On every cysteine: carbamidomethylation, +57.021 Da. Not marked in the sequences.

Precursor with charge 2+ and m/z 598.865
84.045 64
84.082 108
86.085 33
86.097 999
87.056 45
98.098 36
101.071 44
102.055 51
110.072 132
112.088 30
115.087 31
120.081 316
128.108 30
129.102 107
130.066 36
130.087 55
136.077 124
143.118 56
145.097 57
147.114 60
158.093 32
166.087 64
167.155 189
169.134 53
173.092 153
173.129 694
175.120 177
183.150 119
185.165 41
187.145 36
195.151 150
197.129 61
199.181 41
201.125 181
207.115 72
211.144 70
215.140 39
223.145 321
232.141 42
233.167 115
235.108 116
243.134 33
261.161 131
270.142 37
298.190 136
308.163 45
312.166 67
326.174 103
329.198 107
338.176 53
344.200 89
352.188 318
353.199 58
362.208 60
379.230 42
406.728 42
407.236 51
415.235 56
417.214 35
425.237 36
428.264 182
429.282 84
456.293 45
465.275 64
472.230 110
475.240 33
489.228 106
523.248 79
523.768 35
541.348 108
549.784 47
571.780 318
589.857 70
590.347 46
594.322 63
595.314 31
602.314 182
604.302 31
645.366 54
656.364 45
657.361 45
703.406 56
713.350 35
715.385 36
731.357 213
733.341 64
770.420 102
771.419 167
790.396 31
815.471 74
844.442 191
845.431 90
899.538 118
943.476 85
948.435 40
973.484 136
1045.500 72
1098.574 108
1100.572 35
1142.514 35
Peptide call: no confident match

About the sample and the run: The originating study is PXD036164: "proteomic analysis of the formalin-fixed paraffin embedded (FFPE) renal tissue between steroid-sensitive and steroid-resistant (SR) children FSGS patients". The sample originates from Homo sapiens. Pediatric focal segmental glomerulosclerosis patients were compared by steroid response to find proteins and pathways linked to steroid resistance. Formalin-fixed paraffin-embedded renal biopsies from steroid-sensitive and steroid-resistant patients were profiled by label-free LC-MS/MS proteomics. The sample: material: kidney biopsy, formalin-fixed paraffin-embedded; clinical group: focal segmental glomerulosclerosis (children). Proteolysis was carried out with trypsin. Instrument: Q Exactive HF, HCD.